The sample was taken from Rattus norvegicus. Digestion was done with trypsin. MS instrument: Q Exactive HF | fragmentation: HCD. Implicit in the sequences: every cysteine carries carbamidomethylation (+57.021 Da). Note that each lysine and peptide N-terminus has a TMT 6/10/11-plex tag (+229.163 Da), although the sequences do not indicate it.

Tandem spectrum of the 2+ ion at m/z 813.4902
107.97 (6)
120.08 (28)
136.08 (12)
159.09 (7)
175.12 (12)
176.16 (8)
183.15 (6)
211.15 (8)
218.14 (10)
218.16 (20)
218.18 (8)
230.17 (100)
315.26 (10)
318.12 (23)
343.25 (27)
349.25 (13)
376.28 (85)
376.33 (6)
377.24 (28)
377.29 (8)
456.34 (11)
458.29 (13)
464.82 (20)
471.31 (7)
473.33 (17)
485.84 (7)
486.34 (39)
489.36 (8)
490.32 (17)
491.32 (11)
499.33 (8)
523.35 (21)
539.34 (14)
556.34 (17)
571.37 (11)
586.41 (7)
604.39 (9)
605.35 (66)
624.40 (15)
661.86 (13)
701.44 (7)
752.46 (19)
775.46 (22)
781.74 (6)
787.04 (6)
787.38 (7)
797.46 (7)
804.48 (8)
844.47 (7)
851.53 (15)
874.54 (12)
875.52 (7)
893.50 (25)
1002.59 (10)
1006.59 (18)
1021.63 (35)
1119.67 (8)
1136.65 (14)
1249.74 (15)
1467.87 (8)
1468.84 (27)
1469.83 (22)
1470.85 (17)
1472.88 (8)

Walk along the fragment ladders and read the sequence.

The neutral mass of the precursor (m/z 813.4902, 2+) is 1624.966 Da.

y ladder, read from the C-terminal end, beginning with water plus a proton (19.018):
y1 376.28: +357.26 = K(+229.16)
y2 523.35: +147.07 = F
y3 624.40: +101.05 = T
y4 752.46: +128.06 = Q
y5 851.53: +99.07 = V
y7 1021.63: +170.10 = a gap (could be A + V, or G + L/I, in either order)
y8 1136.65: +115.02 = D
y9 1249.74: +113.09 = L/I
What is left from the last y ion to MH+: 376.23 = F with the terminal +229.16

b ions: N-terminus first, starting mass one proton (1.007):
b1 377.24: +376.23 = F with the terminal +229.16
b2 490.32: +113.08 = L/I
b3 605.35: +115.03 = D
b5 775.46: +170.11 = a gap (could be A + V, or G + L/I, in either order)
b6 874.54: +99.08 = V
b7 1002.59: +128.05 = Q
Delta (MH+ - H2O - last b): 605.37 = a gap, not read here

Sequence with mass gaps: FLD[170.11]VQTFK. I and L are not distinguished.

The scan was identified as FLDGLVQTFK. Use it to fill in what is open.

GL weighs 170.106, for the gap of 170.11.
Its calculated mass is 1624.959 Da, and the precursor gives 1624.966.

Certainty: confident
Fragment ions: 120.08 (imm. F), 230.17 (whole tag), 349.25 (a1), 376.28 (y1), 377.24 (b1), 490.32 (b2), 523.35 (y2), 605.35 (b3), 624.40 (y3), 752.46 (y4), 775.46 (b5), 804.48 (precursor-H2O 2+), 851.53 (y5), 874.54 (b6), 1002.59 (b7), 1021.63 (y7), 1136.65 (y8), 1249.74 (y9)